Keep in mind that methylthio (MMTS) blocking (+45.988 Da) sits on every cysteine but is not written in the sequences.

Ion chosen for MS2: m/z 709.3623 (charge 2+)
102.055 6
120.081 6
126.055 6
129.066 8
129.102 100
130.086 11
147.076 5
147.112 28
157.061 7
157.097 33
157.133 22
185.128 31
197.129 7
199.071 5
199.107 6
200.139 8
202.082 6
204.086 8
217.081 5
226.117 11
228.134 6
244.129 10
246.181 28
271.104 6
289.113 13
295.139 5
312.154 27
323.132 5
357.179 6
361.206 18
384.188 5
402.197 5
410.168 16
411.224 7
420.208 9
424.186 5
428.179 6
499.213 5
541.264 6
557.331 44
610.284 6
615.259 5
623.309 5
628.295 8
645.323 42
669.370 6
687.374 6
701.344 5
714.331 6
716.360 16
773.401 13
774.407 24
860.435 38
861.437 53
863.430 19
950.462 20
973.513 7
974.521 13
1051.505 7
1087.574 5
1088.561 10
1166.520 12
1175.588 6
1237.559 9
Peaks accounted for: 147.112 y1 +K; 246.181 y2 +V; 361.206 y3 +D; 557.331 y5 +PV; 773.401 y7 +SE; 860.435 y8 +S; 973.513 y9 +L; 1087.574 y10 +N; 157.097 b2 +GV; 244.129 b3 +S; 645.323 b7; 130.086 y1-NH3; 226.117 b3-H2O; 428.179 b5-NH3; 541.264 b6-NH3; 628.295 b7-NH3; 714.331 b8-H2O; 129.102 a2; 197.129 internal PV; 199.071 internal SE-H2O; 200.139 internal NL-CO; 202.082 internal SN; 217.081 internal SE; 228.134 internal NL; 271.104 internal SSN-H2O; 289.113 internal SSN; 312.154 internal PVD; 402.197 internal SSNL; 411.224 internal PVDV; 102.055 Imm-E
Best match: GVSSNLSSEPVDVK, very strong, 99%
Elemental formula: C59H100N16O24
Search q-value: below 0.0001
Taxon: Diaphorina citri
Observed mass: 1416.710 Da
Residues the ladder does not order: G1-V2, S8-E9, P10-V11

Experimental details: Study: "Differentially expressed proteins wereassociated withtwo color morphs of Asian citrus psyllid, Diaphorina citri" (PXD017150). Biological source: Diaphorina citri. Protease: trypsin. What were the spectra measured on? Q Exactive.